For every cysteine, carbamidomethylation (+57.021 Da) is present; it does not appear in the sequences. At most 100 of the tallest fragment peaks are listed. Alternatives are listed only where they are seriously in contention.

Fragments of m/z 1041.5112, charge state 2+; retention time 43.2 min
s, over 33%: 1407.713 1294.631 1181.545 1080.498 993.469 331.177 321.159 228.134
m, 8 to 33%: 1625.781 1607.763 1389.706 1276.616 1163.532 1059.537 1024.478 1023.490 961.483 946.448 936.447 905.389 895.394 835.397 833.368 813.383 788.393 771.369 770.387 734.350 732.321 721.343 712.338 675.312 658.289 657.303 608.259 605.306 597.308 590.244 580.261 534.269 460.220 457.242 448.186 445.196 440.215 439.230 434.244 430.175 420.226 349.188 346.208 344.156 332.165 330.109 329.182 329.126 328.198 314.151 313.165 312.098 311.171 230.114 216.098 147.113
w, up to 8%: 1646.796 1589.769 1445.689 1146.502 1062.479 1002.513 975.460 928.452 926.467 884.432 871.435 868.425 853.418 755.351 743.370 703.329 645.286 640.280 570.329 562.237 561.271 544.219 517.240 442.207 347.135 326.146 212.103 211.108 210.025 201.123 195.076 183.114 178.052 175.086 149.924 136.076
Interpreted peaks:
mz,ion
946.448,y8+
1059.537,y9+ +I
1625.781,y14+
813.383,y14++
228.134,b2+ +NI
457.242,b4+ +QT
936.447,b8+
1023.490,b9+ +S
597.308,b11++ +IG
1607.763,y14-H2O+
211.108,b2-NH3+
439.230,b4-H2O+
440.215,b4-NH3+
328.198,a3+
Best candidate: NIQTDNNK[+8.0142]SIGCFGSR[+10.0083]SR[+10.0083] - low
Measured neutral mass: 2081.008 Da

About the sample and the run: Derived from Homo sapiens. Sample conditions: strain: PC-3; material: cells; extract: streptavidin pull-down of APEX-biotinylated proteins; silac mix: light empty-vector APEX control and heavy APEX-G3BP1. The protease here was trypsin. Instrument: Orbitrap Fusion Lumos (fragmentation by HCD).